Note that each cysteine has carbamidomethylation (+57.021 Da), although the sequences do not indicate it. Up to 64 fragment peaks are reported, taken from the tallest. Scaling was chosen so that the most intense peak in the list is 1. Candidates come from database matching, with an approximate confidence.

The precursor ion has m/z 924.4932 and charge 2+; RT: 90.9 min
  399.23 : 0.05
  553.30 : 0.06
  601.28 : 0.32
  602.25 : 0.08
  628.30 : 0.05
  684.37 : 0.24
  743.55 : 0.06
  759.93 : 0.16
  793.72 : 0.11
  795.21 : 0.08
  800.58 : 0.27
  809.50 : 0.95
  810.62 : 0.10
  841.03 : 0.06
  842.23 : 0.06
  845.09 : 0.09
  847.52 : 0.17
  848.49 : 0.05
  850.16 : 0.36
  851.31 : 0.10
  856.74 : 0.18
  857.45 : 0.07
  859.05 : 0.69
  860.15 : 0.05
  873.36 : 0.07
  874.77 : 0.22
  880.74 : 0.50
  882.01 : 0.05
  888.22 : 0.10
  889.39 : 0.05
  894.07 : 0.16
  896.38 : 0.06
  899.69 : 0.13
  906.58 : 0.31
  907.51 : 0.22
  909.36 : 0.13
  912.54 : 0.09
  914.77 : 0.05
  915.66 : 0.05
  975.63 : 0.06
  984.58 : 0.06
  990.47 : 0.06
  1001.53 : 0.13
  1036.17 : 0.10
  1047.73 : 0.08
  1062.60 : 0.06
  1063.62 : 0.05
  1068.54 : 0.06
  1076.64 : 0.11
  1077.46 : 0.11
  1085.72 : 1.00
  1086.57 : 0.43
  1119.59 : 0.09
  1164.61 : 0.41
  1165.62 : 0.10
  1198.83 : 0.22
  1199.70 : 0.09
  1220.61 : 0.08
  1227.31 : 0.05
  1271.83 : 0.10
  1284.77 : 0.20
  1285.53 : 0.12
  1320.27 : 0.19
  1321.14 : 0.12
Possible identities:
1) NTVAEITGSKYPEQVVL (prob. 0.99)
Elemental formula: C82H134N20O28 | Monoisotopic mass: 1846.9676 Da | Mass error: +2.3 ppm | Backbone bonds with an ion: 9 of 16 | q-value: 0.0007 | Organism: Homo sapiens
Assigned peaks: b15++ (809.50) | b16++ (859.05) | b11 (1164.61) | y6 (684.37) | y7 (847.52) | b14++ (759.93) | b10 (1001.53) | b11 isotope (1165.62) | y10 (1119.59) | y11 (1220.61) | b9 (873.36) | y8 (975.63) | b10-NH3 (984.58) | y9 (1062.60) | y7 isotope (848.49) | b6 (628.30)

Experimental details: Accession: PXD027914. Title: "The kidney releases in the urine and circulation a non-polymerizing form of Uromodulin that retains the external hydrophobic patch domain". The material is from Homo sapiens. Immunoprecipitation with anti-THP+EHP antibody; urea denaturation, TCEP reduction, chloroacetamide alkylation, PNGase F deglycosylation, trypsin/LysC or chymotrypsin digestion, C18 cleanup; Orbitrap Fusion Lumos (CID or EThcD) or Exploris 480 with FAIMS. Recorded for this sample: method: Orbitrap Fusion Lumos, chymotrypsin digest, CID. Enzymatic digestion was performed using chymotrypsin. How were the ions fragmented? By CID. Fragment m/z values are accurate only to about 0.5.